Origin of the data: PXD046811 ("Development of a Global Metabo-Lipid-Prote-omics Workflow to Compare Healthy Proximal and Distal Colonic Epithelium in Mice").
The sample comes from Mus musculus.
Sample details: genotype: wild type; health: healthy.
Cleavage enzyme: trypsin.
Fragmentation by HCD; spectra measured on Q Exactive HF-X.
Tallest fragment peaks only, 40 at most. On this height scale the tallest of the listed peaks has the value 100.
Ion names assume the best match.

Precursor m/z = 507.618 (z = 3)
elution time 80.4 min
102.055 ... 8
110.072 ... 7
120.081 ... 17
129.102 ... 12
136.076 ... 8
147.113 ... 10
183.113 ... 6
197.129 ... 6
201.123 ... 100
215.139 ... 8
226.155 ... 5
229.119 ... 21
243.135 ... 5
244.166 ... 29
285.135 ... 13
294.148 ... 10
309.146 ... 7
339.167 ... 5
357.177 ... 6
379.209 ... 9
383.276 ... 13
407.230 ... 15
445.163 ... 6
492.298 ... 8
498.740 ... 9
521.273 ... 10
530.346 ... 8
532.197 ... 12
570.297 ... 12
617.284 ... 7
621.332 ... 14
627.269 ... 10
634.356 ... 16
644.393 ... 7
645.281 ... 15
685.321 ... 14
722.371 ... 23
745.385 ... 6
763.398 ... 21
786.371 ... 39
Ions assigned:
- 120.081: immonium F
- 621.332: y5
- 383.276: b3
- 379.209: y3
- 102.055: immonium E
- 492.298: y4
- 530.346: b4
- 644.393: b5
Candidates:
1. RILFNQQELFGR - 0.90
PTMs: none; Bond coverage: 6 of 11; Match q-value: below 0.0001; Source protein: Inhibitor of carbonic anhydrase (Inhca, Q9DBD0); Protein positions: 621-632
Likely co-fragmented peptide: FHC(cam)SLLELNYPK, charge 3, m/z 507.59; its peaks: y1 147.113, y2 244.166, b2 285.135, y3 407.230, b3 445.163, y4 521.273, b4 532.197, y5 634.356, b5 645.281, y6 763.398